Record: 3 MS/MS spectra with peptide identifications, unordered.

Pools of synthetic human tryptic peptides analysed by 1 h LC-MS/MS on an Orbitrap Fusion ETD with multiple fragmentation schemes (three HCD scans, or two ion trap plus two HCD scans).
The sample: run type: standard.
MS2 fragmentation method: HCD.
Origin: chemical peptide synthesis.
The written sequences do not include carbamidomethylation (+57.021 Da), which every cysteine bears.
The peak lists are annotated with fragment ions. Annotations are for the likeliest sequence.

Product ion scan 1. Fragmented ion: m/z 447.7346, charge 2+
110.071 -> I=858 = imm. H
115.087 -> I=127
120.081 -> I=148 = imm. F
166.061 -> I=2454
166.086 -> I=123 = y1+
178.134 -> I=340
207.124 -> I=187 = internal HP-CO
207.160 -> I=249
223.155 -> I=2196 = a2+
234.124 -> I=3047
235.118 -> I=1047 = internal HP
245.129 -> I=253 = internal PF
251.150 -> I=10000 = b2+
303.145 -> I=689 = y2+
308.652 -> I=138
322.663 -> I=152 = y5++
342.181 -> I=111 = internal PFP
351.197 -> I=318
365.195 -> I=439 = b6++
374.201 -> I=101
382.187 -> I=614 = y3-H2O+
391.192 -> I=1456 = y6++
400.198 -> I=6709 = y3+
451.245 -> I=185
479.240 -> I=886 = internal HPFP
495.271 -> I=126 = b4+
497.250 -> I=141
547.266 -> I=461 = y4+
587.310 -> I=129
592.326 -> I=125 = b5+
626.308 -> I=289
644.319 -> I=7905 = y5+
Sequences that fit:
  LHPFPHF (99%)
Mods: none | Elemental formula: C46H59N11O8 | Calculated mass: 893.4548 Da | Precursor mass error: -0.2 ppm

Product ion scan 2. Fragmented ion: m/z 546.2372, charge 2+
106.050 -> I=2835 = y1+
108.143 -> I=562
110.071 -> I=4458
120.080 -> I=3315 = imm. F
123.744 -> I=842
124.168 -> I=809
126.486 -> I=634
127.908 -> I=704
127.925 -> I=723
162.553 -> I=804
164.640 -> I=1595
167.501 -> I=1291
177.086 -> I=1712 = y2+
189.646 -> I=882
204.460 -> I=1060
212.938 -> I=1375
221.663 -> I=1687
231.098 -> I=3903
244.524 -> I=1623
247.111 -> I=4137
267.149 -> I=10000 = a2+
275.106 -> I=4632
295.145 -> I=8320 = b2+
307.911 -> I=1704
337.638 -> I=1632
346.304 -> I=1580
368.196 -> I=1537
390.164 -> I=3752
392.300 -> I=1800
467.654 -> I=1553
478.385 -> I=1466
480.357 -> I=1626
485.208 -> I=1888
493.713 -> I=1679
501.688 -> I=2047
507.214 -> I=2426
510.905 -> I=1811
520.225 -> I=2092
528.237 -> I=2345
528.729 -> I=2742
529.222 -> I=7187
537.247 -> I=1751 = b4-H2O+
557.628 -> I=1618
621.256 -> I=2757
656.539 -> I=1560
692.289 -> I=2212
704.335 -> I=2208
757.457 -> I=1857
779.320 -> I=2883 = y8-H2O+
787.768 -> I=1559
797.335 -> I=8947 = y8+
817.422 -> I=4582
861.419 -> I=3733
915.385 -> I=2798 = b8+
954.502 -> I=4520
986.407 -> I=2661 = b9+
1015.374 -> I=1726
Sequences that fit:
  FFPYSSADAS (90%)
Mods: none | Elemental formula: C51H66N10O17 | Calculated mass: 1090.4607 Da | Precursor mass error: -0.8 ppm

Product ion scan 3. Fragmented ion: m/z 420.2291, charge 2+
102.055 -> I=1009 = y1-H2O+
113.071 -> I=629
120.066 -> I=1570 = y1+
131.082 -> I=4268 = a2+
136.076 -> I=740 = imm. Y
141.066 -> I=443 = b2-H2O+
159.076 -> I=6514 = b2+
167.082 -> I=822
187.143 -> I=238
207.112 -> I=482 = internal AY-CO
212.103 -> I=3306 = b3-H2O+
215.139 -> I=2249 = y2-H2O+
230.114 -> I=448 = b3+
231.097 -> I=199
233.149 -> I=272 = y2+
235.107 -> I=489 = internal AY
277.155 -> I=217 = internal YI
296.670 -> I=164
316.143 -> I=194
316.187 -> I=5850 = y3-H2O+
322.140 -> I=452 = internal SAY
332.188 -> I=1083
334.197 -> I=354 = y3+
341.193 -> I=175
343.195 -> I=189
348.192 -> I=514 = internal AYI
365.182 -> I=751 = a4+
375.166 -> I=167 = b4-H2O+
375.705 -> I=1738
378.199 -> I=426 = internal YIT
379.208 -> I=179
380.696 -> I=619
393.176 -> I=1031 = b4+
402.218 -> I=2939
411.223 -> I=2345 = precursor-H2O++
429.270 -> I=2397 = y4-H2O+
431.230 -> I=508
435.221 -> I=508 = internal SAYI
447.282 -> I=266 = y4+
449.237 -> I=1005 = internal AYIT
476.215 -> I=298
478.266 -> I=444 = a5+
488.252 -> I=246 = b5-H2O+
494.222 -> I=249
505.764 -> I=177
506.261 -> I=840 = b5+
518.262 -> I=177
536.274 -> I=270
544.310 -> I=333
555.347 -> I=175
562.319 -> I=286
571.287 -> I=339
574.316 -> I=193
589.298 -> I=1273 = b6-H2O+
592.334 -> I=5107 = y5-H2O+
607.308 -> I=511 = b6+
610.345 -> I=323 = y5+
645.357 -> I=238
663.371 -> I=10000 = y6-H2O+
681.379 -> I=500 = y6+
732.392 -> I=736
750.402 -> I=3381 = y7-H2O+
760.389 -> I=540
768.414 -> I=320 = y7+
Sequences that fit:
  ASAYITLT (99%)
Mods: none | Elemental formula: C38H62N8O13 | Calculated mass: 838.4436 Da | Precursor mass error: +0.0 ppm